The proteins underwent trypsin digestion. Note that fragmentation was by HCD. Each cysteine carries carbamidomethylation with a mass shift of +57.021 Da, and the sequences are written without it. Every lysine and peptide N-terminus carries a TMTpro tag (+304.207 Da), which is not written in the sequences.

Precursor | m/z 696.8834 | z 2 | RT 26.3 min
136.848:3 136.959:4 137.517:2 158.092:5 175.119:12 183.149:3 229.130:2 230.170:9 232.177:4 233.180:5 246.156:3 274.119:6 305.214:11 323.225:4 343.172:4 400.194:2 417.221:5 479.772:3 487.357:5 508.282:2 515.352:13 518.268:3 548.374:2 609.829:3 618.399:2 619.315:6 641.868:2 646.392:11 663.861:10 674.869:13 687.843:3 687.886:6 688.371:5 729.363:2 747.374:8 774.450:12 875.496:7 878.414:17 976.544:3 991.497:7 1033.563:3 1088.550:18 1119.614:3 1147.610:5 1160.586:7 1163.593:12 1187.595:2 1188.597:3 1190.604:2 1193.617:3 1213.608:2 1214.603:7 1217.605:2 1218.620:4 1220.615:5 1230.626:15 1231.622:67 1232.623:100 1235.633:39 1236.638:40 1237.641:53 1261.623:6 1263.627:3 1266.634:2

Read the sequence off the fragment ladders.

From precursor m/z 696.8834 and charge 2+, the neutral mass comes to 1391.752 Da.

The y ions, taken from the C-terminus, build up from water plus a proton (19.018):
y1 175.119: +156.101 = R
y2 246.156: +71.037 = A
y4 417.221: +171.065 = a gap consistent with G + N
y5 518.268: +101.047 = T
y6 619.315: +101.047 = T
y7 747.374: +128.059 = Q
y8 878.414: +131.040 = M
y9 991.497: +113.083 = L/I
Last y ion to whole peptide (MH+): 401.26 = P with the terminal +304.21

Take a proton (1.007) as the start and read the b series from the N-terminus:
b2 515.352: +514.345 = a gap consistent with L/I + P, after taking off the terminal +304.21
b3 646.392: +131.040 = M
b4 774.450: +128.058 = Q
b5 875.496: +101.046 = T
b6 976.544: +101.048 = T
b7 1033.563: +57.019 = G
b8 1147.610: +114.047 = N
Step from the last b ion to MH+ less water: 227.14 = a gap consistent with A + R, or L/I + N, or Q + V

With a calculated mass of 1391.752 Da, PIMQTTGNAR is the matched peptide. These steps cannot tell L from I.

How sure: confident, 99%
Fragment assignments:
* 175.119 = y(1) +R
* 246.156 = y(2) +A
* 417.221 = y(4) +GN
* 518.268 = y(5) +T
* 619.315 = y(6) +T
* 747.374 = y(7) +Q
* 878.414 = y(8) +M
* 991.497 = y(9) +I
* 515.352 = b(2) +PI
* 646.392 = b(3) +M
* 774.450 = b(4) +Q
* 875.496 = b(5) +T
* 976.544 = b(6) +T
* 1033.563 = b(7) +G
* 1147.610 = b(8) +N
* 158.092 = y(1)-17
* 229.130 = y(2)-17
* 343.172 = y(3)-17
* 400.194 = y(4)-17
* 729.363 = y(7)-18
* 487.357 = a(2)
* 618.399 = a(3)
* 1119.614 = a(8)
* 688.371 = p-17^2
* 305.214 = tag ion